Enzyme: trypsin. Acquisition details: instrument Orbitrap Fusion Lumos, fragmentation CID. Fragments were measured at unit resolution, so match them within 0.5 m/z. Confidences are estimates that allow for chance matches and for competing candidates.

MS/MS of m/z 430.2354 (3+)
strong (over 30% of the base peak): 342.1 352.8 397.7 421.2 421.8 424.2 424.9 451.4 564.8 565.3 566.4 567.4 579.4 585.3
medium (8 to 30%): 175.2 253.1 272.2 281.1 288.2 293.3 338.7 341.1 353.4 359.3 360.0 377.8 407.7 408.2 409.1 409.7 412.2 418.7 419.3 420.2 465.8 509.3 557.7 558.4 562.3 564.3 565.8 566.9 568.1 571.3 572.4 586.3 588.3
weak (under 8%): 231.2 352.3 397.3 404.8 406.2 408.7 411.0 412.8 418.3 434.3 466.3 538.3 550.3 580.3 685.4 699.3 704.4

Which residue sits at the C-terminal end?
Residue: arginine (R).

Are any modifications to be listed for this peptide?
Yes, report a TMTpro tag on the N-terminus.

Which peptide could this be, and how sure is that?
1) (tmtpro)-RNEPESPR, 99%

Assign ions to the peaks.
175.2: y1
231.2: b1^2+
272.2: y2
288.2: b2^2+
293.3: y5^2+
352.8: b3^2+
359.3: y3
424.2: parent-18^3+
465.8: b5^2+
509.3: b6^2+
557.7: b7^2+
585.3: y5
586.3: y5 isotope
704.4: b3

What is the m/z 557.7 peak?
Peak m/z 557.7 -> b7^2+: the first 7 residues (RNEPESP), charge 2+.

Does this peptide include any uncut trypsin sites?
The enzyme failed to cut after R1, giving a count of 1.

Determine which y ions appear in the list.
y1, y2, y3 and y5.

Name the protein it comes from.
Pre-mRNA-splicing factor ATP-dependent RNA helicase PRP16 (DHX38, Q92620), residues 194 to 201.